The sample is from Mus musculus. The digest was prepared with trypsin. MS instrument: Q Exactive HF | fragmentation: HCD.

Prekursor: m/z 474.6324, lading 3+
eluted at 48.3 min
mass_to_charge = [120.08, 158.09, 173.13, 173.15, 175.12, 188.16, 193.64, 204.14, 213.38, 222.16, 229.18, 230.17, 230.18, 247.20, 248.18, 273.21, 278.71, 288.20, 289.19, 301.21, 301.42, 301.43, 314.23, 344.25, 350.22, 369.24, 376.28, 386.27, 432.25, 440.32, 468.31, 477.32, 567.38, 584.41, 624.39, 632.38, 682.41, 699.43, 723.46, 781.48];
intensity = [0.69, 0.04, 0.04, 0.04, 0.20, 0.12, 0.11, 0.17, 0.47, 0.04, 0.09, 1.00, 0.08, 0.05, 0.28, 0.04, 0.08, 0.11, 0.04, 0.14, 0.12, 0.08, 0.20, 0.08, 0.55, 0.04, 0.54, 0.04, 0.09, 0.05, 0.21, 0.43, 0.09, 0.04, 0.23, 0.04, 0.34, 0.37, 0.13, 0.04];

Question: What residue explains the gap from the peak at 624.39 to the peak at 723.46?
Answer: Observed 99.07, residue mass 99.07, matched to valine (V).

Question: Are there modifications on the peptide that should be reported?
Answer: Yes. Reportable: a TMT 6/10/11-plex tag on the N-terminus and a TMT 6/10/11-plex tag on K8.

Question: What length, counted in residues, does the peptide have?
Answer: 8 residues in total.

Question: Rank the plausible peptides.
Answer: [TMT6plex]-RVVDVFTK[TMT6plex]
Chance of being right: 0.90
Could also be: -

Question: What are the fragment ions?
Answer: [(120.08, "Imm-F"), (193.64, "b1 2+"), (230.17, "intact tag"), (350.22, "b4 2+"), (376.28, "y1"), (386.27, "b1"), (468.31, "b2-NH3"), (477.32, "y2"), (567.38, "b3-NH3"), (584.41, "b3"), (624.39, "y3"), (682.41, "b4-NH3"), (699.43, "b4"), (723.46, "y4"), (781.48, "b5-NH3")]